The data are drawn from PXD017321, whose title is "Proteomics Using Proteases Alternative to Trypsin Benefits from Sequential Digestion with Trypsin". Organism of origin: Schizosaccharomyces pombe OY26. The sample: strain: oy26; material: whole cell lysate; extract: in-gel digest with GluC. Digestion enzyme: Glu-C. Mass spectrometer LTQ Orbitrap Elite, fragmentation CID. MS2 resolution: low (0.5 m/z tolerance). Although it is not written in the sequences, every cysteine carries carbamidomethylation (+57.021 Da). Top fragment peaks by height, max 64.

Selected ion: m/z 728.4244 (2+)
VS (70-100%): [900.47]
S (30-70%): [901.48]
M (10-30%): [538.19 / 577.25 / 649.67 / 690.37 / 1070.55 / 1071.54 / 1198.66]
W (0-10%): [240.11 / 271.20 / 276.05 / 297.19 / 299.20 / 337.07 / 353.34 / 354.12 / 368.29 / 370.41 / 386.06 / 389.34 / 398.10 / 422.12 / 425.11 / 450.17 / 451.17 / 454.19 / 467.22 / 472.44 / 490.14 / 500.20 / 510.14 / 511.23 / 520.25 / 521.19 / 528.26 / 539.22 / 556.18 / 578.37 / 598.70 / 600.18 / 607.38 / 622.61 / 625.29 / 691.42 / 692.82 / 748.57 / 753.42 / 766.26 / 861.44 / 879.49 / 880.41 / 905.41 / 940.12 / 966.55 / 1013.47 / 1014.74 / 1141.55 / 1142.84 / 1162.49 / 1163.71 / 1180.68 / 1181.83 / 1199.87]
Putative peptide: ASVGAGLPIISTLKE
Conf.: 99%
Calculated monoisotopic mass: 1454.8344 Da
Error: -0.1 ppm
Bonds covered: 11 of 14
Protein match: Homoserine dehydrogenase (hom6, O94671)
Residues: 151-165
Neutral mass: 1454.834 Da
Fragment assignments: 240.11 = b3-H2O | 276.05 = y2 | 297.19 = b4-H2O | 386.06 = b5 | 425.11 = b6-H2O | 490.14 = y4 | 528.26 = a7 | 538.19 = b7-H2O | 539.22 = b7-H2O iso1 | 556.18 = b7 | 577.25 = y5 | 578.37 = y5 iso1 | 625.29 = a8 | 649.67 = y13++ | 690.37 = y6 | 691.42 = y6 iso1 | 692.82 = y14++ | 861.44 = b10-H2O | 879.49 = b10 | 880.41 = b10 iso1 | 900.47 = y8 | 901.48 = y8 iso1 | 966.55 = b11 | 1013.47 = y9 | 1070.55 = y10 | 1071.54 = y10 iso1 | 1141.55 = y11 | 1198.66 = y12